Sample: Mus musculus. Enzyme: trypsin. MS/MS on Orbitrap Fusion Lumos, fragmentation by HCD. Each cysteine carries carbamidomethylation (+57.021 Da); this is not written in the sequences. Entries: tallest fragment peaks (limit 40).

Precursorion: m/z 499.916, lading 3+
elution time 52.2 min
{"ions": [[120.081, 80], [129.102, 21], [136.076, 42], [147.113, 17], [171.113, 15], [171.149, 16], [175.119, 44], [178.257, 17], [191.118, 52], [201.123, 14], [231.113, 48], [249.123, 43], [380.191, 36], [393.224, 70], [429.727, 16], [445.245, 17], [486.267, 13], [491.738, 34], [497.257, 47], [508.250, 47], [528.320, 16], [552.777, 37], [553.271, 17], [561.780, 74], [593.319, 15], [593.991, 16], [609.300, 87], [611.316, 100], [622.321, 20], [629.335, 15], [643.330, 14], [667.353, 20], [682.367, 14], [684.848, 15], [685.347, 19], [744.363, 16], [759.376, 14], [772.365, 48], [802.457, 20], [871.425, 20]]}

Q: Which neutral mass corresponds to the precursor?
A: Neutral mass: 1496.726 Da; formula: (m/z − 1.00728) × 3.

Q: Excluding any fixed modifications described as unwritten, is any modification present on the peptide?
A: No modification to report.

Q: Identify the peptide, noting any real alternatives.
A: EFVEREVTDFAR (confidence 0.99)

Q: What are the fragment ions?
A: y1 175.119 | y3 393.224 | y4 508.250 | y5 609.300 | y8^2 497.257 | y9^2 561.780 | y10^2 611.316 | y11^2 684.848 | y9-H2O^2 552.777 | b6-H2O 772.365 | b7-H2O 871.425 | a2 249.123 | int VT 201.123 | int REVT 486.267 | imm(F) 120.081 | y11^2 13C 685.347

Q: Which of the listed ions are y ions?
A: y1, y3, y4, y5, y8, y9, y10 and y11.

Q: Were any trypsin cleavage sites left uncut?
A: The missed-cleavage count is 1, with no cut after R5.

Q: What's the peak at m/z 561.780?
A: The signal at m/z 561.780 corresponds to y9^2, namely the last 9 residues (EREVTDFAR), charge 2+.

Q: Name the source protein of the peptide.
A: Large ribosomal subunit protein mL43 (Mrpl43, Q99N89), residues 45 to 56.